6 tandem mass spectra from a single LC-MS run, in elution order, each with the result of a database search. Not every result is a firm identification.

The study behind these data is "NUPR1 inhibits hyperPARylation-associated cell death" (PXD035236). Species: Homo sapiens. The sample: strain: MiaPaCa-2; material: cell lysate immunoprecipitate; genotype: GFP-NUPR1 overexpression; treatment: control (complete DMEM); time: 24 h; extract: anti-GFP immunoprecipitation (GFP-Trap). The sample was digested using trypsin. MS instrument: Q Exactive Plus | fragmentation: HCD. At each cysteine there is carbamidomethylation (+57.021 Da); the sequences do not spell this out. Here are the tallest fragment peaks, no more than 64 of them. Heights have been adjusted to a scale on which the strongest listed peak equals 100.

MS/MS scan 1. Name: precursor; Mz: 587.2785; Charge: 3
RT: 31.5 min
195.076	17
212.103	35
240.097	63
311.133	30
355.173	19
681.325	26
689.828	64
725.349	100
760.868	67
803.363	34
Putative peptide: YFANCHVEEVPPAAR
Probability: 60%
Assignments:
195.076	17 <?>
212.103	35 <?>
240.097	63 <?>
311.133	30 <b2>
355.173	19 <?>
681.325	26 <y12-NH3^2>
689.828	64 <y12^2>
725.349	100 <y13^2>
760.868	67 <?>
803.363	34 <?>

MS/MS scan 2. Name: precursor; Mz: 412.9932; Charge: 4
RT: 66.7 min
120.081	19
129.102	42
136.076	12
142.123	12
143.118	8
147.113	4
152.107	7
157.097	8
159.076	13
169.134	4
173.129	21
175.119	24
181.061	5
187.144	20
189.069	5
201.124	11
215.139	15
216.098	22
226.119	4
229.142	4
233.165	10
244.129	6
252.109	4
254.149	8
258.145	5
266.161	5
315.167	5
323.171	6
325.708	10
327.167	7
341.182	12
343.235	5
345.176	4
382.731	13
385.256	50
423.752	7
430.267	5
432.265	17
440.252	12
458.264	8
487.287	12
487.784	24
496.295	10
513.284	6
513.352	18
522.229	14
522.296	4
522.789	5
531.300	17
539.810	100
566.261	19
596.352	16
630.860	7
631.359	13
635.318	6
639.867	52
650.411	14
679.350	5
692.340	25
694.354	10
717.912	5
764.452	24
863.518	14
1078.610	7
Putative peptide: LTGVSISQVNHKPLR
Probability: 99%
Modified residues: none
Protein match: Flotillin-1 (FLOT1, O75955)
Position in protein: 411-425
Assignments:
120.081	19 <?>
129.102	42 <internal GV-CO>
136.076	12 <?>
142.123	12 <?>
143.118	8 <?>
147.113	4 <?>
152.107	7 <?>
157.097	8 <internal GV>
159.076	13 <internal TG>
169.134	4 <?>
173.129	21 <internal SI-CO>
175.119	24 <y1>
181.061	5 <?>
187.144	20 <a2>
189.069	5 <?>
201.124	11 <internal SI>
215.139	15 <b2>
216.098	22 <internal SQ>
226.119	4 <internal GVS-H2O>
229.142	4 <?>
233.165	10 <?>
244.129	6 <internal GVS>
252.109	4 <internal NH>
254.149	8 <b3-H2O>
258.145	5 <internal TGV>
266.161	5 <internal HK>
315.167	5 <internal SQV>
323.171	6 <?>
325.708	10 <y5^2>
327.167	7 <?>
341.182	12 <?>
343.235	5 <?>
345.176	4 <internal TGVS>
382.731	13 <y6^2>
385.256	50 <y3>
423.752	7 <y7-NH3^2>
430.267	5 <a5>
432.265	17 <y7^2>
440.252	12 <b5-H2O>
458.264	8 <b5>
487.287	12 <?>
487.784	24 <y8-NH3^2>
496.295	10 <y8^2>
513.284	6 <?>
513.352	18 <y4>
522.229	14 <?>
522.296	4 <?>
522.789	5 <?>
531.300	17 <y9-NH3^2>
539.810	100 <y9^2>
566.261	19 <?>
596.352	16 <y10^2>
630.860	7 <y11-H2O^2>
631.359	13 <y11-NH3^2>
635.318	6 <?>
639.867	52 <y11^2>
650.411	14 <y5>
679.350	5 <?>
692.340	25 <?>
694.354	10 <?>
717.912	5 <y13^2>
764.452	24 <y6>
863.518	14 <y7>
1078.610	7 <y9>

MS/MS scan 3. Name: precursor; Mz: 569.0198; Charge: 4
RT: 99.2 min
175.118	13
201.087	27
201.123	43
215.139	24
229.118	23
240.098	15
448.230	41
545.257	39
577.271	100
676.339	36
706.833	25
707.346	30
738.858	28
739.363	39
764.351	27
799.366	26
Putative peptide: KEATDPRPCEVENAVESWR
Probability: 90%
Modified residues: only the fixed ones
Protein match: F-actin-capping protein subunit alpha-2 (CAPZA2, P47755)
Position in protein: 103-121
Assignments:
175.118	13 <y1>
201.087	27 <internal EA>
201.123	43 <internal EV-CO>
215.139	24 <?>
229.118	23 <internal EV>
240.098	15 <?>
448.230	41 <y3>
545.257	39 <b5>
577.271	100 <y4>
676.339	36 <y5>
706.833	25 <b12^2>
707.346	30 <?>
738.858	28 <?>
739.363	39 <?>
764.351	27 <?>
799.366	26 <b14^2>

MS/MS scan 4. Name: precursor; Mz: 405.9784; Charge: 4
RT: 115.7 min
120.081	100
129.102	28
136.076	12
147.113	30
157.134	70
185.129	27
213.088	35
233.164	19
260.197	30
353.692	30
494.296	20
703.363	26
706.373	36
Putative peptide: ALFPHHVIPDSFLK
Probability: 90%
Modified residues: none
Protein match: Cap-specific mRNA (nucleoside-2'-O-)-methyltransferase 2 (CMTR2, Q8IYT2)
Position in protein: 345-358
Assignments:
120.081	100 <Imm-F>
129.102	28 <y1-H2O>
136.076	12 <?>
147.113	30 <y1>
157.134	70 <a2>
185.129	27 <b2>
213.088	35 <internal PD>
233.164	19 <?>
260.197	30 <y2>
353.692	30 <y6^2>
494.296	20 <y4>
703.363	26 <b6>
706.373	36 <y6>

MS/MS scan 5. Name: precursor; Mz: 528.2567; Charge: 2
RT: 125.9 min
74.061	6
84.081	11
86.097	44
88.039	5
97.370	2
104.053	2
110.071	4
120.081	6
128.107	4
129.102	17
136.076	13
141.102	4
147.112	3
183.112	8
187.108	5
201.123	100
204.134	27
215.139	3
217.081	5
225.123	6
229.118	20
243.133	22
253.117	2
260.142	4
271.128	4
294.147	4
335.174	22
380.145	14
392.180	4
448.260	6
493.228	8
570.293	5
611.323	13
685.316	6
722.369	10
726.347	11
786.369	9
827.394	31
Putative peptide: DLEQM(ox)LYK
Probability: 90%
Modified residues: oxidation on M5
Protein match: Coiled-coil domain-containing protein 77 (CCDC77, Q9BR77)
Position in protein: 433-440
Assignments:
74.061	6 <?>
84.081	11 <Imm-K-NH3>
86.097	44 <Imm-L/I>
88.039	5 <a1>
97.370	2 <?>
104.053	2 <Imm-M>
110.071	4 <?>
120.081	6 <?>
128.107	4 <?>
129.102	17 <y1-H2O>
136.076	13 <Imm-Y>
141.102	4 <?>
147.112	3 <y1>
183.112	8 <?>
187.108	5 <?>
201.123	100 <a2>
204.134	27 <?>
215.139	3 <internal LE-CO>
217.081	5 <?>
225.123	6 <internal LE-H2O>
229.118	20 <b2>
243.133	22 <internal LE>
253.117	2 <?>
260.142	4 <?>
271.128	4 <?>
294.147	4 <?>
335.174	22 <?>
380.145	14 <?>
392.180	4 <?>
448.260	6 <?>
493.228	8 <?>
570.293	5 <y4>
611.323	13 <?>
685.316	6 <?>
722.369	10 <?>
726.347	11 <?>
786.369	9 <?>
827.394	31 <y6>

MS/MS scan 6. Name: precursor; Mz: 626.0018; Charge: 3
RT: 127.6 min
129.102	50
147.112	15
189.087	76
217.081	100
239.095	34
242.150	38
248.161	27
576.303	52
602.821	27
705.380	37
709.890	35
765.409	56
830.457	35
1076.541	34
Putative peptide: SEIQTLKEEIEQSLTK
Probability: 90%
Modified residues: none
Protein match: E3 ubiquitin/ISG15 ligase TRIM25 (TRIM25, Q14258)
Position in protein: 286-301
Assignments:
129.102	50 <y1-H2O>
147.112	15 <y1>
189.087	76 <a2>
217.081	100 <b2>
239.095	34 <?>
242.150	38 <internal IQ>
248.161	27 <y2>
576.303	52 <?>
602.821	27 <y10^2>
705.380	37 <y6>
709.890	35 <y12^2>
765.409	56 <y13-NH3^2>
830.457	35 <y14^2>
1076.541	34 <y9>